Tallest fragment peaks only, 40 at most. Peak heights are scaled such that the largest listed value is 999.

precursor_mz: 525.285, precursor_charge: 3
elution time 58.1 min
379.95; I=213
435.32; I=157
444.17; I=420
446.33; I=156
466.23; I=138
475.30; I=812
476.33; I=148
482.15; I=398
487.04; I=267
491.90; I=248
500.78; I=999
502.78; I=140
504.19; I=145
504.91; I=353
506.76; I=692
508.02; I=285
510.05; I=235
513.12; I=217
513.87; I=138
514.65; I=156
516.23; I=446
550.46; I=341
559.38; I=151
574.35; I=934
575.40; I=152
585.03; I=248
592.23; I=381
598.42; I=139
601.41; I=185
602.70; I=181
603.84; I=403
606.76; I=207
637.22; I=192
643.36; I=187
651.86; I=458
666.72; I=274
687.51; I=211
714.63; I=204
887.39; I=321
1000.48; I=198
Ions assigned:
  475.30 y4
  574.35 y5 +V
  687.51 y6 +L
  466.23 y8(2+) +DE
  643.36 b5
  379.95 b6(2+) +D
  887.39 b7 +E
  444.17 b7(2+)
  1000.48 b8 +L
  500.78 b8(2+)
  550.46 b9(2+) +V
  714.63 b12(2+) +SLQ
  435.32 b7-H2O(2+)
  491.90 b8-H2O(2+)
  585.03 b10-H2O(2+)
  476.33 y4 iso1
  575.40 y5 iso1
Best hit: SK(cam)QLEDELVSLQK - outside chance, 30% or (cam)-SKQLEDELVSLQK - outside chance, 30% or SKQLE(cam)DELVSLQK - outside chance, 15%

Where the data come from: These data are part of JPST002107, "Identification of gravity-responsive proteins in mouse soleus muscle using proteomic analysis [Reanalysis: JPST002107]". The sample was obtained from Mus musculus. Proteomic study of mouse soleus muscle under altered gravity (spaceflight, hypergravity and hindlimb unloading) to find gravity-responsive proteins linked to muscle and bone loss. Muscles from male C57BL/6J mice were analysed against matched controls, and soluble and insoluble protein fractions appear to have been measured separately. The proteins were cleaved with trypsin. MS2 spectra: CID, acquired on LTQ Orbitrap Elite. Expect fragment mass errors of up to 0.5 m/z.